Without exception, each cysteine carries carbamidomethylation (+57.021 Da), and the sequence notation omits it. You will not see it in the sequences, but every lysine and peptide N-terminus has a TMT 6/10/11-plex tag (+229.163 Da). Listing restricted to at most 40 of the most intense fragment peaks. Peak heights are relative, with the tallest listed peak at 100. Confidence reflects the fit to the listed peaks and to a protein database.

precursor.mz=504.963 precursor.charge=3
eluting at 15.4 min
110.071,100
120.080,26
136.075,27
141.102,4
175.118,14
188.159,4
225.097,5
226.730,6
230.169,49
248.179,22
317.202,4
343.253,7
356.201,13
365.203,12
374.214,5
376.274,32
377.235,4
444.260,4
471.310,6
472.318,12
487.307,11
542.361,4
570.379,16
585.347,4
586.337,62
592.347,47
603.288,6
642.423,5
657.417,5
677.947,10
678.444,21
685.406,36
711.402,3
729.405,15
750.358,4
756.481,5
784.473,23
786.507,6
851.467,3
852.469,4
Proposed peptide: LQDVVHSEK
How sure: 99%
Alternative assignments: none
PTMs: only the fixed ones; Monoisotopic mass: 1511.8713 Da; Intensity explained: 67%; Cleavages seen: 7 of 8; Order not fixed by the main ion series: S7-E8
Fragment assignments: 110.071 = immonium H, 586.337 = b3, 230.169 = intact tag, 592.347 = y3, 685.406 = b4, 376.274 = y1, 784.473 = b5, 729.405 = y4, 356.201 = y4-H2O²⁺, 365.203 = y4²⁺, 487.307 = y2-H2O, 343.253 = b1, 471.310 = b2, 756.481 = a5, 657.417 = a4, 225.097 = int HS, 711.402 = y4-H2O

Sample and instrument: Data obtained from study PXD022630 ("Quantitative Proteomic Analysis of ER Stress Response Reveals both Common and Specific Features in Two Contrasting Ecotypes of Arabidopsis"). The biological material was derived from Arabidopsis thaliana. The sample: material: whole seedlings. The digestion used trypsin. Mass spectrometer: Q Exactive. Fragmentation method: HCD.